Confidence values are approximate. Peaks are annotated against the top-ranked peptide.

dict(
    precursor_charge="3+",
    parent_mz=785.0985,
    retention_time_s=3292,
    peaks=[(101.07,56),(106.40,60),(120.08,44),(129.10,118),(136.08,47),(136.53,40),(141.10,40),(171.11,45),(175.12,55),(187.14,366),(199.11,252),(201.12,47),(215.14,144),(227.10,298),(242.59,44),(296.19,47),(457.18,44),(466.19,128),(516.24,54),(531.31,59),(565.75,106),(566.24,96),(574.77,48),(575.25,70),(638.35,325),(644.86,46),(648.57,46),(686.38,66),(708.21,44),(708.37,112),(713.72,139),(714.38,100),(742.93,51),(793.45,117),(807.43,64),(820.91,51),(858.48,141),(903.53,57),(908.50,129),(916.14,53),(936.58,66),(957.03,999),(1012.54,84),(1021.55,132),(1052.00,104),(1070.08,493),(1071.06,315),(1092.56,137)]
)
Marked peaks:
PT-CO internal: 171.11
y1: 175.12
a2: 187.14
PT internal: 199.11
SL internal: 201.12
b2: 215.14
PE internal: 227.10
y4: 531.31
y12++: 686.38
y19+++: 713.72
y13++: 742.93
y14++: 793.45
y16++: 908.50
y17++: 957.03
y18-H2O++: 1012.54
y18++: 1021.55
y19++: 1070.08
Candidate sequences:
#1 TIPEPTETIELIVSLADEARR (90%)
Modifications: none
Chemical formula: C102H173N27O36
Intensity explained: 56%
Bonds covered: 9 of 20
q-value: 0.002
Neutral mass: 2352.274 Da
Order not shown by the fragments: T1-I2, T6-E7, E10-D17, E18-R20

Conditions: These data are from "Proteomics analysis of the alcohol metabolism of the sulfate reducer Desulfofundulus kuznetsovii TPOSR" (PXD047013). The specimen is from Desulfofundulus sp. TPOSR. Sample conditions: strain: TPOSR (DSM 110707); genome: GCF_011393055.1; material: cells; treatment: lactate (20 mM) as electron donor; time: mid-exponential phase. Digestion was done with trypsin. For these measurements the instrument was Orbitrap Exploris 480 and fragmentation was done by HCD.